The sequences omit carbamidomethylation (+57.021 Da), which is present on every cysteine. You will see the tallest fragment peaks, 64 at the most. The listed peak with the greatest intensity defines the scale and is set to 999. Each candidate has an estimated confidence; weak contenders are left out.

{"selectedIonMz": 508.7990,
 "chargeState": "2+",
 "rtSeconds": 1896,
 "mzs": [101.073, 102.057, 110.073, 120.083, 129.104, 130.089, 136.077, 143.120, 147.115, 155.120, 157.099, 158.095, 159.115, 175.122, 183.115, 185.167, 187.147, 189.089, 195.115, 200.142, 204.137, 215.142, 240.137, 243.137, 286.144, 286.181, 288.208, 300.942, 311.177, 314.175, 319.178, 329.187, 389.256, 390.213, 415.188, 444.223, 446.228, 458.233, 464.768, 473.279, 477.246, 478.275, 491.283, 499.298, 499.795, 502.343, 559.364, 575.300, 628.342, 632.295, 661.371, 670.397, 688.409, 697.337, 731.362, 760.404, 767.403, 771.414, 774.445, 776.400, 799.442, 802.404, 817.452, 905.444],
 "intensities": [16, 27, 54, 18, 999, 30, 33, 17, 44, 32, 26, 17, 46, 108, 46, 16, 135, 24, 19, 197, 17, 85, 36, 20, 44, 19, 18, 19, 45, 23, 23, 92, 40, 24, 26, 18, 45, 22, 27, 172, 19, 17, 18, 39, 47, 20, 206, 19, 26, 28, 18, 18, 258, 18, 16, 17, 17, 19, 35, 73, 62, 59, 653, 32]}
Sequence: AKEEGLTLR
Estimated confidence: 99%
Mods: none
Molecular formula: C43H77N13O15
Theoretical neutral mass: 1015.5662 Da
Mass error: +16.9 ppm
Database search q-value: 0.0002
Precursor neutral mass: 1015.583 Da
Order not fixed by the main ion series: none
Labelled peaks: 102.057 -> immonium E; 158.095 -> y1-NH3; 175.122 -> y1; 183.115 -> b2-NH3; 200.142 -> b2; 288.208 -> y2; 311.177 -> b3-H2O; 329.187 -> b3; 389.256 -> y3; 458.233 -> b4; 464.768 -> y8-NH3++; 473.279 -> y8++; 499.795 -> prec-H2O++; 502.343 -> y4; 559.364 -> y5; 628.342 -> b6; 670.397 -> y6-H2O; 688.409 -> y6; 799.442 -> y7-H2O; 817.452 -> y7
Further peaks fit a co-eluting peptide: TIAVGEPSDK, 2+, precursor 508.77. Ions: 147.115 -> y1; 215.142 -> b2; 286.181 -> b3; 446.228 -> y4; 632.295 -> y6; 731.362 -> y7; 802.404 -> y8

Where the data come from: The digesting enzyme was trypsin. MS2 spectra: HCD, acquired on Q Exactive HF-X.